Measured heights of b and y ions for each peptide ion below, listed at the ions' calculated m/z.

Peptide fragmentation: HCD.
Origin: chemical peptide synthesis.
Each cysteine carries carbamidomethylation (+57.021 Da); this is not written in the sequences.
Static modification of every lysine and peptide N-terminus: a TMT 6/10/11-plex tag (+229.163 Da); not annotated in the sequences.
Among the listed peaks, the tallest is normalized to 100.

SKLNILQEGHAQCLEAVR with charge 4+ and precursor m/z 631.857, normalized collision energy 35
175.119 28 y1
274.187 3 y2
317.202 2 b1
337.734 5 b2++
345.224 19 y3
374.195 1 y6++
394.276 7 b3++
438.224 1 y7++
451.297 44 b4++
474.267 15 y4
507.839 60 b5++
526.984 30 b10+++
542.272 12 y9++
550.663 15 b11+++
564.381 60 b6++
570.783 10 y10++
587.351 21 y5
593.349 21 b12+++
628.411 54 b7++
635.304 2 y11++
646.693 12 b13+++
692.932 49 b8++
721.443 100 b9++
727.401 6 b15+++
747.382 49 y6
751.081 4 b16+++
755.875 1 y13++
784.103 3 b17+++
787.544 2 b3
789.972 6 b10++
812.417 1 y14++
825.491 3 b11++
875.440 58 y7
889.520 2 b12++
901.587 5 b4
946.477 79 y8
1014.671 6 b5
1083.536 7 y9
1104.610 1 y17++
1127.755 8 b6
1140.558 10 y10
1255.814 2 b7
1269.600 7 y11
1384.856 1 b8
1397.659 4 y12
1441.878 2 b9
1510.743 2 y13

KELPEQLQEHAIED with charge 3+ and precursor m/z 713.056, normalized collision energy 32
134.045 2 y1
263.087 5 y2
294.218 3 b1++
358.739 34 b2++
415.281 39 b3++
463.807 2 b4++
528.329 27 b5++
584.267 8 y5
587.428 2 b1
592.358 80 b6++
648.900 54 b7++
712.929 59 b8++
716.471 5 b2
777.451 100 b9++
829.555 7 b3
845.980 7 b10++
881.499 2 b11++
1055.650 2 b5
1183.709 2 b6

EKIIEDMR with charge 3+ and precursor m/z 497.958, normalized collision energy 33
175.119 3 y1
306.159 60 y2
358.739 1 b2++
415.281 3 b3++
471.823 3 b4++
536.344 4 b5++
567.331 1 y7++
593.858 100 b6++
659.378 2 b7++